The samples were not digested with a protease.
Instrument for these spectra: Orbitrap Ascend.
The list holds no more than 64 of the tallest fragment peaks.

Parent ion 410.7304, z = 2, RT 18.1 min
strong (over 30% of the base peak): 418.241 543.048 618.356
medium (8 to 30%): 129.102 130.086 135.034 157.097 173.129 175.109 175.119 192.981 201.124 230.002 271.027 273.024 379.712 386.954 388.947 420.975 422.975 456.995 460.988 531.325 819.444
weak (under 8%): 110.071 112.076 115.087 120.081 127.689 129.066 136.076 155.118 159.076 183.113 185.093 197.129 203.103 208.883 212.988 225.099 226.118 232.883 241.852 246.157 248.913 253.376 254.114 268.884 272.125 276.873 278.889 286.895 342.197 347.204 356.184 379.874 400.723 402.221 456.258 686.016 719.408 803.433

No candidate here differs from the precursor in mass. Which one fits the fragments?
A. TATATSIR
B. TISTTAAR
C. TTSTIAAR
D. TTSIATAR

TTSIATAR, choice D.

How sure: near certain
Peak assignments:
| m/z | ion |
|---|---|
| 175.109 | a2 |
| 175.119 | y1 |
| 185.093 | b2-H2O |
| 203.103 | b2 |
| 246.157 | y2 |
| 272.125 | b3-H2O |
| 347.204 | y3 |
| 402.221 | precursor-NH3^2 |
| 418.241 | y4 |
| 531.325 | y5 |
| 618.356 | y6 |
| 719.408 | y7 |